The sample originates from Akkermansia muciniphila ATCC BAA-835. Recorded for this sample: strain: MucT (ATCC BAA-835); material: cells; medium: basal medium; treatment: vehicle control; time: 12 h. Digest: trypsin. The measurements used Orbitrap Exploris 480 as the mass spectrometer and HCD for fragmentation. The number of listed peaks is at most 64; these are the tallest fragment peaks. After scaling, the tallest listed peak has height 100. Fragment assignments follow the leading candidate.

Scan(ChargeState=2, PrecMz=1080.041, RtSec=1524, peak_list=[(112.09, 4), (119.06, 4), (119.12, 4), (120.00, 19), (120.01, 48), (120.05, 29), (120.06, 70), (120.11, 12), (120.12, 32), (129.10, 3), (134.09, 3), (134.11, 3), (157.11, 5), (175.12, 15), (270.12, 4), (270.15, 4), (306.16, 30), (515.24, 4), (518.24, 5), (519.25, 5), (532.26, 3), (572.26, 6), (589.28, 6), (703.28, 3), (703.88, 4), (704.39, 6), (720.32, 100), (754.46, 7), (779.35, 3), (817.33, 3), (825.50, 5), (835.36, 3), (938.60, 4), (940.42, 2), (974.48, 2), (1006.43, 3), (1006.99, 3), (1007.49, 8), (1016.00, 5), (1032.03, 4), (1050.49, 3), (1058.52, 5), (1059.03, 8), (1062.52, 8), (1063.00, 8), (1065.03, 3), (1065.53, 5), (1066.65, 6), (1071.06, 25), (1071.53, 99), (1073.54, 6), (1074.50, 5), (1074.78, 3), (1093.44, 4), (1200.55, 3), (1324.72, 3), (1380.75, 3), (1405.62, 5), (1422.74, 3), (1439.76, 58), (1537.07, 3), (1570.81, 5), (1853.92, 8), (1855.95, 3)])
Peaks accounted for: y1 +R = 175.12; y2 +M = 306.16; y4 +PE = 532.26; y5 +G = 589.28; y6 +M = 720.32; y7 +D = 835.36; y10 +SGN = 1093.44; y13 +ALQ = 1405.62; b8 = 754.46; b9 +A = 825.50; b11 +LQ = 1066.65; b14 +SGN = 1324.72; b15 +D = 1439.76; b16 +M = 1570.81; b19 +GPE = 1853.92; y1-H2O = 157.11; y4-NH3 = 515.24; y5-NH3 = 572.26; y6-NH3 = 703.28; y7-H2O = 817.33; b15-NH3 = 1422.74; precursor-NH3^2 = 1071.53; imm. R-NH3 = 112.09
Best hit: RLVSGAAVALQSGNDMGPEMR [good]
Molecular formula: C88H151N29O30S2
Intensity explained: 50%
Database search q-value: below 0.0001
Organism: Akkermansia muciniphila
Precursor neutral mass: 2158.067 Da
Residues whose order the peaks leave open: R1-V8, L10-Q11, S12-N14, P18-E19